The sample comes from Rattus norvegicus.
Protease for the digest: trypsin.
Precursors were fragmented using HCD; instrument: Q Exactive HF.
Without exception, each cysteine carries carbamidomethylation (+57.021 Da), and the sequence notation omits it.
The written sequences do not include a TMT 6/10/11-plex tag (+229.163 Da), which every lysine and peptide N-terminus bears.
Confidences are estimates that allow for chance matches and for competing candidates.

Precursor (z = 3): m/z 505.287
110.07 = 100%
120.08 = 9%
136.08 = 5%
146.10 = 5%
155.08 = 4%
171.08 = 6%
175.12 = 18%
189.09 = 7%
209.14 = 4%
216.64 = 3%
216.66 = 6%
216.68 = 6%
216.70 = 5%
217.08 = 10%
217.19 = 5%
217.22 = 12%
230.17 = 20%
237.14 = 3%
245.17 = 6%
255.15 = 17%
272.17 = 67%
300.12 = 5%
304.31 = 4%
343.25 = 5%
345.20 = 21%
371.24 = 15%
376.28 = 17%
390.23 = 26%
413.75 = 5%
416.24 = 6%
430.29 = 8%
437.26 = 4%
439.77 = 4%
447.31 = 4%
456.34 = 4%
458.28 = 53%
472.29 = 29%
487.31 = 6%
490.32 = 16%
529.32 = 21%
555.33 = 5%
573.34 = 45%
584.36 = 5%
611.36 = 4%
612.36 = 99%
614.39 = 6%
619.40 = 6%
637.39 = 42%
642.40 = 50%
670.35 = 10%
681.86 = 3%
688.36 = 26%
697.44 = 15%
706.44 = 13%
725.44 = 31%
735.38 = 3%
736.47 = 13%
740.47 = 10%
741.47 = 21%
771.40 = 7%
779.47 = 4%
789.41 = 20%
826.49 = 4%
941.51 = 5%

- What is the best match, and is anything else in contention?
  DIPGLTDTTVPR (confidence 99%)

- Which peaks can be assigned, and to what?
  int(PG): 155.08
y_1: 175.12
int(TD-CO): 189.09
int(TD): 217.08
cleaved tag: 230.17
y_2-NH3: 255.15
y_2: 272.17
b_1: 345.20
y_3: 371.24
a_2: 430.29
b_2: 458.28
y_4: 472.29
b_3: 555.33
y_5: 573.34
a_4: 584.36
b_4: 612.36
y_6-H2O: 670.35
y_6: 688.36
a_5: 697.44
b_5: 725.44
y_7-H2O: 771.40
y_7: 789.41
b_6: 826.49
b_7: 941.51